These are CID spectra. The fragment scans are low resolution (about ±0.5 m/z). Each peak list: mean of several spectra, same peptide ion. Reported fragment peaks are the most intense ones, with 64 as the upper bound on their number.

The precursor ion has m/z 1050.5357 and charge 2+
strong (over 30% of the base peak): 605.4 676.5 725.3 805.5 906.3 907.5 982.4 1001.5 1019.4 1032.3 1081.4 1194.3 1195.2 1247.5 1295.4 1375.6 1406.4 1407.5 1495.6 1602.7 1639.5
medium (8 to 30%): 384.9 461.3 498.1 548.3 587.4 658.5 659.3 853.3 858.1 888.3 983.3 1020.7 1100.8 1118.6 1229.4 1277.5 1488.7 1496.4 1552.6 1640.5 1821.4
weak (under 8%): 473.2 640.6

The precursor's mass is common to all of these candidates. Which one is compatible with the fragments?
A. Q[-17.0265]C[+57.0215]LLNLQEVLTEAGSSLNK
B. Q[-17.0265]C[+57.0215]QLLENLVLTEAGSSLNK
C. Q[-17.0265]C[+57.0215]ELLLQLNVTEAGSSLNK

Q[-17.0265]C[+57.0215]LLNLQEVLTEAGSSLNK, listed as A. Matching b and y ions: 24 for A, 15 for B and 11 for C.

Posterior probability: 99%
Fragment ions: 461.3 is y4, 548.3 is y5 +S, 605.4 is y6 +G, 676.5 is y7 +A, 805.5 is y8 +E, 906.3 is y9 +T, 1019.4 is y10 +L, 1118.6 is y11 +V, 1247.5 is y12 +E, 1375.6 is y13 +Q, 1488.7 is y14 +L, 1602.7 is y15 +N, 384.9 is b3 +Q[-17.0265]C[+57.0215]L, 498.1 is b4 +L, 725.3 is b6 +NL, 853.3 is b7 +Q, 982.4 is b8 +E, 1081.4 is b9 +V, 1194.3 is b10 +L, 1295.4 is b11 +T, 1495.6 is b13 +EA, 1552.6 is b14 +G, 1639.5 is b15 +S, 888.3 is y9-H2O, 1229.4 is y12-H2O, 1277.5 is b11-H2O, 983.3 is b8 13C, 1195.2 is b10 13C, 1496.4 is b13 13C, 1640.5 is b15 13C